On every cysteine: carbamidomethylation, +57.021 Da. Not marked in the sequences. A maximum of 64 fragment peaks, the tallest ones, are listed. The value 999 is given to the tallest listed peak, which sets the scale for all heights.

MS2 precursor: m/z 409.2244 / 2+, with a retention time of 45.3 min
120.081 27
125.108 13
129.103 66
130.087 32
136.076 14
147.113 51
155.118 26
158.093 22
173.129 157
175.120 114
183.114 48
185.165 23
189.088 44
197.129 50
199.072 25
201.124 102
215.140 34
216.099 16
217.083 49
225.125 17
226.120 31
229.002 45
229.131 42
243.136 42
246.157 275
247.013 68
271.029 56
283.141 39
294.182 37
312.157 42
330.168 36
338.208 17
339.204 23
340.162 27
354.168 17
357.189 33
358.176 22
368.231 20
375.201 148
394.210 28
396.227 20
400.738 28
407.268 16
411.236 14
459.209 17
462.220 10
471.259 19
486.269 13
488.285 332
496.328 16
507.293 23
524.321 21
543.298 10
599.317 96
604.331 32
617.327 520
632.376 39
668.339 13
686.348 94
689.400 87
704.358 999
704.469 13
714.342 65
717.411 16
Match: LSELEAR
How sure: very high
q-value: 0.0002
Protein match: Intermediate filament protein ifb-2 (ifb-2, Q19286)
Protein's organism: Caenorhabditis elegans
Order taken from the database: none
Assignments:
ion	m/z
y1-NH3	158.093
a2	173.129
y1	175.120
b2-H2O	183.114
internal SE-CO	189.088
internal SE-H2O	199.072
b2	201.124
internal EL-CO	215.140
internal SE	217.083
internal EL-H2O	225.125
y2-NH3	229.131
internal EL	243.136
y2	246.157
b3-H2O	312.157
b3	330.168
y3-H2O	357.189
y3-NH3	358.176
y3	375.201
internal SELE	459.209
y4-NH3	471.259
y4	488.285
y5-H2O	599.317
y5	617.327
y6-H2O	686.348
y6	704.358

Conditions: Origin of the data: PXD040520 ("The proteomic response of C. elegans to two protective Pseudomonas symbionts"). The specimen is from Caenorhabditis elegans. About 1,500 worms per replicate were lysed with SDS/guanidinium buffer, sonicated with glass beads, reduced, alkylated and digested by SP3. Label-free DDA HCD nanoLC-MS/MS used a 2 h gradient on a 50 cm C18 column with an Orbitrap Fusion Lumos. Recorded for this sample: material: whole body; genotype: wild type; treatment: Pseudomonas lurida MYb11; time: 12 h post L4 (young adult); medium: peptone-free medium plates. The digest was prepared with trypsin. Spectra from Orbitrap Fusion Lumos, fragmentation method HCD.